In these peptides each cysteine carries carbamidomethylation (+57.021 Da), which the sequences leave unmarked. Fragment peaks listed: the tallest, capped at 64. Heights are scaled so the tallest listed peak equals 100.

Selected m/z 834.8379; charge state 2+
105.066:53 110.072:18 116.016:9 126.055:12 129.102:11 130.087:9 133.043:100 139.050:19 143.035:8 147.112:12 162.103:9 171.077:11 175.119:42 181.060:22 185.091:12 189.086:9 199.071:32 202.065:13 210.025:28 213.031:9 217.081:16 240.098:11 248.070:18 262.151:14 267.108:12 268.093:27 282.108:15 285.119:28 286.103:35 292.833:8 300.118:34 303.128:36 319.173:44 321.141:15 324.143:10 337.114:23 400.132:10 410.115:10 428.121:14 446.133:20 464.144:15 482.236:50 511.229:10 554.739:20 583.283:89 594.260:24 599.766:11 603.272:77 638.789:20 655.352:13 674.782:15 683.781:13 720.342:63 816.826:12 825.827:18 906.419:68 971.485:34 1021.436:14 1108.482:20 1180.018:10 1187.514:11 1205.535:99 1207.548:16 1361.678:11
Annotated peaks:
immonium C(cam)	133.043
y10	1205.535
y5	583.283
y10(2+)	603.272
y7	906.419
y6	720.342
y4	482.236
y3	319.173
y1	175.119
b3-H2O	286.103
PSD internal	300.118
b2-H2O	199.071
y10-H2O(2+)	594.260
y9(2+)	554.739
b4-H2O	446.133
y9	1108.482
immonium H	110.072
precursor-H2O(2+)	825.827
SC internal	248.070
b2	217.081
PSD-H2O internal	282.108
b4	464.144
y2	262.151
y8	1021.436
PS internal	185.091
y10-H2O	1187.514
WH internal	324.143
y8(2+)	511.229
a2	189.086
Peptide call: ESSCPSDWHTYGSR (99%)
Modified residues: only the fixed ones
Elemental formula: C69H97N21O26S
Error: -1.3 ppm
Share of listed intensity explained: 64%
Order taken from the database: E1-S2, S3-C4

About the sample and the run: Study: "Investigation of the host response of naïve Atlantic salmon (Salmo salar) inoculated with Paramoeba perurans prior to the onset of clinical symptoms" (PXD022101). Source species: Salmo salar. Conditions of this sample: material: blood serum. Cleaved with trypsin. Fragmentation was carried out by HCD, with Q Exactive as the instrument.